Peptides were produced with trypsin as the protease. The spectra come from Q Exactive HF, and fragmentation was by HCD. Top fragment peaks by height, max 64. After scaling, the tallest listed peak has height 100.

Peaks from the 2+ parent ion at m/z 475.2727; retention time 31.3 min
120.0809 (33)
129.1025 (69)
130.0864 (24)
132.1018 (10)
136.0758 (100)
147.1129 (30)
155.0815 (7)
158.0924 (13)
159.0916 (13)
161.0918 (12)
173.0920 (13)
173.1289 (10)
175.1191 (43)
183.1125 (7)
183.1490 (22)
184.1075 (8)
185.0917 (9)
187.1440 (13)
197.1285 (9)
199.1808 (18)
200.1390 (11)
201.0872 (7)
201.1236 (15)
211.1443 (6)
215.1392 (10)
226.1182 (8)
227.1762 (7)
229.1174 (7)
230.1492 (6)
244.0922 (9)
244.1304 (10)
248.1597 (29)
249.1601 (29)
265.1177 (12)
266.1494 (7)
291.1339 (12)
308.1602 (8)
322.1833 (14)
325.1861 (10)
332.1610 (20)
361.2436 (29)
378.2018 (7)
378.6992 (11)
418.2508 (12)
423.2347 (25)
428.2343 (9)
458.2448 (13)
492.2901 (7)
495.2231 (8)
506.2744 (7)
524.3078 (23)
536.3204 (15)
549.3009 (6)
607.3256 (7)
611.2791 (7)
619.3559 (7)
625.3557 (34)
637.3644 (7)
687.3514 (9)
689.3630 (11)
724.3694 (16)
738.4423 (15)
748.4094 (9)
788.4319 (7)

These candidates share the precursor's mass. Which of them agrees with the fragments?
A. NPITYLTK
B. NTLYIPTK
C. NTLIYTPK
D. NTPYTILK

Answer: A (NPITYLTK). Totals of matched b and y ions: 8 for A, 3 for B, 2 for C and 2 for D.

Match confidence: 0.99
Assignments: 136.0758 imm. Y, 129.1025 y1-H2O, 625.3557 y5, 147.1129 y1, 361.2436 y3, 248.1597 y2, 130.0864 y1-NH3, 524.3078 y4, 738.4423 y6, 418.2508 y7²⁺, 325.1861 b3, 184.1075 a2, 308.1602 b3-NH3, 378.2018 int(ITY), 230.1492 y2-H2O